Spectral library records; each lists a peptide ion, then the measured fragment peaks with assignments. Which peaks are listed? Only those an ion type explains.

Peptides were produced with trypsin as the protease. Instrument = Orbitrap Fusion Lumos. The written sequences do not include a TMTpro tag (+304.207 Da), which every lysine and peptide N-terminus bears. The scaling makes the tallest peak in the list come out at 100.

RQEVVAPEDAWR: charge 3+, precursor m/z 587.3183
175.119:52 = y1
305.215:19 = cleaved tag
342.130:18 = internal PED
344.171:11 = y2-NH3
351.199:10 = b3-NH3 2+
359.713:43 = b3 2+
387.181:14 = y6 2+
409.248:18 = b4 2+
413.167:11 = internal APED
432.235:69 = y3
458.780:22 = b5 2+
494.300:33 = b6 2+
547.264:23 = y4
607.347:18 = b8 2+
664.861:100 = b9 2+
676.310:10 = y5
700.382:10 = b10 2+
701.394:25 = b3-NH3
773.356:50 = y6
844.396:25 = y7
916.564:10 = b5
943.465:26 = y8
1042.534:16 = y9
1171.588:17 = y10
1299.628:13 = y11
Conf.: 99%